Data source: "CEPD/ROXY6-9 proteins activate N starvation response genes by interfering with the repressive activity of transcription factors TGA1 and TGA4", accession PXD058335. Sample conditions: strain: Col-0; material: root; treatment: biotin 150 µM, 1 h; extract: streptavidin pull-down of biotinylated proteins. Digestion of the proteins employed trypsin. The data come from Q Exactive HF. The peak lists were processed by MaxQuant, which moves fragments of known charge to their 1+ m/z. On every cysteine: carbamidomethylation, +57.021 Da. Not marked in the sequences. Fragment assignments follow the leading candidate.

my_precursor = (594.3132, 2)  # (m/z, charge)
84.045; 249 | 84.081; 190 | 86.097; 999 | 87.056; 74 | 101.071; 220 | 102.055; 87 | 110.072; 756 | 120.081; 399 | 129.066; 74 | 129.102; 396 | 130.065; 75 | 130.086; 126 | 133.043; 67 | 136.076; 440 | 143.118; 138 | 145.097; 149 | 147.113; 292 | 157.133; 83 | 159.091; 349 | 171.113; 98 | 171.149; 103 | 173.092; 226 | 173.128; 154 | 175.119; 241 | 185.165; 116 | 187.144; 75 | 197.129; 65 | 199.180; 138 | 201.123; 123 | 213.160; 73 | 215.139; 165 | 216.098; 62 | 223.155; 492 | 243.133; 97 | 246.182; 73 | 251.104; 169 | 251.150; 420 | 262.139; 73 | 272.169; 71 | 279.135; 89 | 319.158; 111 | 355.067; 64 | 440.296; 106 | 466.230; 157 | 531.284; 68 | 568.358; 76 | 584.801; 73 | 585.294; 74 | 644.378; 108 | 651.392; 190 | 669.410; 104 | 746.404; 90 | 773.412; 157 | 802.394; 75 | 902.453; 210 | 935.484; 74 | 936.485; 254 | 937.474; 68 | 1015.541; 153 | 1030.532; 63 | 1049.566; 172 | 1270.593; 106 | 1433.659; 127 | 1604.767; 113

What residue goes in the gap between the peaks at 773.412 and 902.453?
Delta = 129.041; match: glutamate (E) (residue mass 129.043).

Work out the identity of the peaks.
175.119 = y_1 +R; 531.284 = y_4 +QEV; 644.378 = y_5 +L; 773.412 = y_6 +E; 902.453 = y_7 +E; 1015.541 = y_8 +L; 173.092 = b_2 +TA; 145.097 = a_2; 84.045 = E-H2O immonium; 86.097 = L/I immonium; 101.071 = Q immonium; 102.055 = E immonium

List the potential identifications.
TALEELQEVR, probability 0.99

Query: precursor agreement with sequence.
That is an error of -6.3 ppm, since the calculated m/z is 594.3170.